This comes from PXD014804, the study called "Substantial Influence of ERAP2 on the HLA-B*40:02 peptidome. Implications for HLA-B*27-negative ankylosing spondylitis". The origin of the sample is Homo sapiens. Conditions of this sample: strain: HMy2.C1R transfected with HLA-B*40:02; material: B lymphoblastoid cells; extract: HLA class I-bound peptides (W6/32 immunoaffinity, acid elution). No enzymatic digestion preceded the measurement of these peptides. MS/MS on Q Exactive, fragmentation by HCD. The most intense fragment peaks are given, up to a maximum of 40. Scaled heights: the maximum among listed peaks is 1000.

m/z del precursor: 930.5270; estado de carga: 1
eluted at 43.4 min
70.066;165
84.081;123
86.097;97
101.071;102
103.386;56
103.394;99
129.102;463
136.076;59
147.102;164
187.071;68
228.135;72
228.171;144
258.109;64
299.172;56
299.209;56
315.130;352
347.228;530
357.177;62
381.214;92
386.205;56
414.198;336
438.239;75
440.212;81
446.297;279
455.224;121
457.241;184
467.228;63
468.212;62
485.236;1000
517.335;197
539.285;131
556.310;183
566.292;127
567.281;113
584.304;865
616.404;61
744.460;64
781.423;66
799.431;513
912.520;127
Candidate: GEQVAVKSL
Conf.: 0.99
Formula: C40H71N11O14
Precursor mass error: +1.6 ppm
Explained intensity: 80%
Bond coverage: 6 of 8
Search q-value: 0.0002
Protein: Tyrosine-protein kinase JAK1 (JAK1, P23458)
Residues: 902-910
Neutral mass: 929.520 Da
Order not shown by the fragments: G1-E2, K7-S8
Annotated peaks: 485.236 b5, 584.304 b6, 347.228 y3, 799.431 b8, 315.130 b3, 414.198 b4, 446.297 y4, 517.335 y5, 457.241 a5, 556.310 a6, 228.171 VK internal, 912.520 precursor-H2O, 566.292 b6-H2O, 84.081 imm(K-NH3), 567.281 b6-NH3, 101.071 imm(Q), 86.097 imm(L/I), 228.135 QV internal, 187.071 b2, 781.423 b8-H2O, 744.460 y7, 258.109 EQ internal, 467.228 b5-H2O, 357.177 EQV internal, 468.212 b5-NH3, 616.404 y6, 299.209 AVK internal, 299.172 QVA internal, 386.205 a4